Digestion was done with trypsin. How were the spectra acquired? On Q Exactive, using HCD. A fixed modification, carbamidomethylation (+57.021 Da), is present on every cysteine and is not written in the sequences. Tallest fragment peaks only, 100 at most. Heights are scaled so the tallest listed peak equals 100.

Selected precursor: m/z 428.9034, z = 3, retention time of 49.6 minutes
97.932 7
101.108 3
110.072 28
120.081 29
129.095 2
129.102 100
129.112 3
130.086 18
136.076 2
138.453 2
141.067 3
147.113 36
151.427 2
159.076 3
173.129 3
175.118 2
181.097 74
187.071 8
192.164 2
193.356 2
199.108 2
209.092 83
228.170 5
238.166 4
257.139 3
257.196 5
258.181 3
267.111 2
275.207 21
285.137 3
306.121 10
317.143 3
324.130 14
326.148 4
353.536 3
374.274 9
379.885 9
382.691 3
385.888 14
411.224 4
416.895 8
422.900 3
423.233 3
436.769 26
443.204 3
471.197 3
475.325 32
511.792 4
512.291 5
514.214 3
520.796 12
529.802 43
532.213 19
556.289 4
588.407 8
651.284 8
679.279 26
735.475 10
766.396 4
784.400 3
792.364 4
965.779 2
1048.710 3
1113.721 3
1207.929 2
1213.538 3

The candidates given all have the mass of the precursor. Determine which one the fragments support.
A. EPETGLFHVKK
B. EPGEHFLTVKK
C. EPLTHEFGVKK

B, peptide EPGEHFLTVKK. Looking at matched b and y ions, we get 5 for A, 9 for B and 4 for C.

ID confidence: high
Assigned peaks:
m/z 147.113: y1 +K
m/z 275.207: y2 +K
m/z 374.274: y3 +V
m/z 475.325: y4 +T
m/z 238.166: y4++
m/z 588.407: y5 +L
m/z 735.475: y6 +F
m/z 436.769: y7++ +H
m/z 529.802: y9++ +GE
m/z 353.536: y9+++
m/z 385.888: y10+++ +P
m/z 129.102: y1-H2O
m/z 130.086: y1-NH3
m/z 257.196: y2-H2O
m/z 258.181: y2-NH3
m/z 520.796: y9-H2O++
m/z 209.092: b2-H2O
m/z 532.213: b5-H2O
m/z 679.279: b6-H2O
m/z 792.364: b7-H2O
m/z 199.108: a2
m/z 422.900: precursor-H2O+++
m/z 159.076: int GE-CO
m/z 187.071: int GE
m/z 228.170: int VK
m/z 267.111: int EH
m/z 306.121: int GEH-H2O
m/z 324.130: int GEH
m/z 471.197: int GEHF
m/z 101.108: imm(K)
m/z 110.072: imm(H)
m/z 120.081: imm(F)
m/z 423.233: precursor-H2O+++ M+1